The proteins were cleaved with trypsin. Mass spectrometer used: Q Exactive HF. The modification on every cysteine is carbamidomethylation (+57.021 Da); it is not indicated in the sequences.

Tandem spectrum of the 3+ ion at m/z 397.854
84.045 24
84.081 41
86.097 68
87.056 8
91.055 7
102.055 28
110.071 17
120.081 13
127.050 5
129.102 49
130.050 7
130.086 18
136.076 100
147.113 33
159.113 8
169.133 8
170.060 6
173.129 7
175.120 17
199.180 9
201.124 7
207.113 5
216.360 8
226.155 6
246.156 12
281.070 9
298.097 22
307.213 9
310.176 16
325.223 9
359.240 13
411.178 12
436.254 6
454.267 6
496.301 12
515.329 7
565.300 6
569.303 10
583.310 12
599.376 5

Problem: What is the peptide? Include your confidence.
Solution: CHLEDNLYK
How sure: confident

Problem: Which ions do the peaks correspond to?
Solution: 136.076 -> imm(Y); 86.097 -> imm(L/I); 129.102 -> y(1)-H2O; 84.081 -> imm(K-NH3); 147.113 -> y(1); 102.055 -> imm(E); 84.045 -> imm(E-H2O); 298.097 -> b(2); 130.086 -> y(1)-NH3; 110.071 -> imm(H); 310.176 -> y(2); 411.178 -> b(3); 87.056 -> imm(N)
Probably co-isolated: KPVEEYANCHLAR, 4+, precursor 397.45. Ions: 175.120 -> y(1); 226.155 -> b(2); 246.156 -> y(2); 325.223 -> b(3); 359.240 -> y(3); 454.267 -> b(4); 496.301 -> y(4); 583.310 -> b(5)